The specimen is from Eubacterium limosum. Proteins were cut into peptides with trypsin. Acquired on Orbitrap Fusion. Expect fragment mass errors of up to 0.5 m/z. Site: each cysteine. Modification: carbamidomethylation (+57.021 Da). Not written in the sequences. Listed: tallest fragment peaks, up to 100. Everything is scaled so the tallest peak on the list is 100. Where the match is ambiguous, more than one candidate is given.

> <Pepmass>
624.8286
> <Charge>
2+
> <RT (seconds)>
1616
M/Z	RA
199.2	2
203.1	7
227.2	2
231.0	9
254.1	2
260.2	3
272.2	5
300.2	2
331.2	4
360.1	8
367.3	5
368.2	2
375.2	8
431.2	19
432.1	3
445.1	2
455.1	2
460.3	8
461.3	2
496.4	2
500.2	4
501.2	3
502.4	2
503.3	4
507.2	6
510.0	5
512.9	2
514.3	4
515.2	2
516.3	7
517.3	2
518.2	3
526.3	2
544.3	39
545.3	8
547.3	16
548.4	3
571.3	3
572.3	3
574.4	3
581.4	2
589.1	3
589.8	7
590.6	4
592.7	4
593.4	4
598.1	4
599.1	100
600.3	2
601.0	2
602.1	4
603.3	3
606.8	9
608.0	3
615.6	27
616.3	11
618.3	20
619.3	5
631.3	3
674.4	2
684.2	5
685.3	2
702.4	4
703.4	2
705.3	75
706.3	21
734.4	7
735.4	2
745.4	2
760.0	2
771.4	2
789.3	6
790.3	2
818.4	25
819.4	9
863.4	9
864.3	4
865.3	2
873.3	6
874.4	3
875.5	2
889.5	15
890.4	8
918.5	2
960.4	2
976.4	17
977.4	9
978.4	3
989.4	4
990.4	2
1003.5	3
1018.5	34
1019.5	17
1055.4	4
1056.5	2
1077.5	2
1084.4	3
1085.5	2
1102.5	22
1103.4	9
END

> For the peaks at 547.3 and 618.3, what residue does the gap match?
Gap: 71.0 | Match: alanine (A) | Residue mass: 71.0

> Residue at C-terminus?
Lysine (K)

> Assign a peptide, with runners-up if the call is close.
#1 MVEAISASEAIK, probability 0.99

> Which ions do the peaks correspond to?
y2 (260.2) | y3 (331.2) | y4 (460.3) | y5 (547.3) | y6 (618.3) | y7 (705.3) | y8 (818.4) | y9 (889.5) | y10 (1018.5) | b2 (231.0) | b3 (360.1) | b4 (431.2) | b5 (544.3) | b6 (631.3) | b7 (702.4) | b8 (789.3) | b9 (918.5) | b10 (989.4) | b11 (1102.5) | b5-H2O (526.3) | b7-H2O (684.2) | b8-H2O (771.4) | b11-H2O (1084.4) | a2 (203.1) | a5 (516.3) | parent-H2O^2 (615.6) | b4+i (432.1) | y4+i (461.3) | b5+i (545.3) | y5+i (548.4) | y6+i (619.3) | b7-H2O+i (685.3) | b7+i (703.4) | y7+i (706.3) | b8+i (790.3) | y8+i (819.4) | b10+i (990.4) | y10+i (1019.5) | b11-H2O+i (1085.5) | b11+i (1103.4)

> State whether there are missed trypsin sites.
Zero.

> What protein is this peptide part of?
DUF3842 family protein (B2M23_08425, A0AAC9QTZ4), residues 89 to 100.

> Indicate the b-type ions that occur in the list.
b2, b3, b4, b5, b6, b7, b8, b9, b10 and b11.